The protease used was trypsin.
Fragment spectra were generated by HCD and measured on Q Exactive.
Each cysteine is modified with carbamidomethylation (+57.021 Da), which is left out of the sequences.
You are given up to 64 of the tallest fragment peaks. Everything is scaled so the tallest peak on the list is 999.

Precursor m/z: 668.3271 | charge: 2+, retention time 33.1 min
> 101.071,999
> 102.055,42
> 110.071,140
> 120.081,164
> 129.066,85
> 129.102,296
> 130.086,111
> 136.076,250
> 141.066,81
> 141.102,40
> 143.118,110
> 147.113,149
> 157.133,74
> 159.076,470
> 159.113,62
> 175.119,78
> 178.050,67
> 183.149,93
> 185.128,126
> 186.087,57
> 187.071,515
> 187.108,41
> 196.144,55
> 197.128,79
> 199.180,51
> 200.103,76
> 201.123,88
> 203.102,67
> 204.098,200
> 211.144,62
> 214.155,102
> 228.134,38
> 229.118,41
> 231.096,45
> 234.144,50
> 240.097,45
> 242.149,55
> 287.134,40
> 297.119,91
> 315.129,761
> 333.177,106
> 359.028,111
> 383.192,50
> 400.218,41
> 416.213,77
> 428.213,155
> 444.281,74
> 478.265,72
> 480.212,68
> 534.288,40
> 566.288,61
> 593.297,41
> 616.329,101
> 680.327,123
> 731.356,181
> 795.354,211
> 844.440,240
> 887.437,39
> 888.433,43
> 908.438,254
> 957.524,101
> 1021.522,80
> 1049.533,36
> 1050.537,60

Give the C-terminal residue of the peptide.
Lysine, symbol K.

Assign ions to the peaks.
101.071	immonium Q
102.055	immonium E
129.102	y1-H2O
130.086	y1-NH3
147.113	y1
159.076	a2
187.071	b2
287.134	a3
297.119	b3-H2O
315.129	b3
333.177	y3
400.218	a4
416.213	y4-CH4SO
428.213	b4
480.212	y4
566.288	y10-H2O^2+
593.297	y5
616.329	y6-CH4SO
680.327	y6
731.356	y7-CH4SO
795.354	y7
844.440	y8-CH4SO
908.438	y8
957.524	y9-CH4SO
1021.522	y9

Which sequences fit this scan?
1) DAQIIDSLM(ox)GEK [0.99]

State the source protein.
Polyribonucleotide nucleotidyltransferase (pnp, B6ENE6), residues 362 to 373.

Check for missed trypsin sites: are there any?
The peptide contains none.

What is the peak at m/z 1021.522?
Assignment for m/z 1021.522: y9, i.e. the last 9 residues (IIDSLMGEK), charge 1+.

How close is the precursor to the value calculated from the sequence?
The m/z should be 668.3267 in theory, so the error is +0.6 ppm.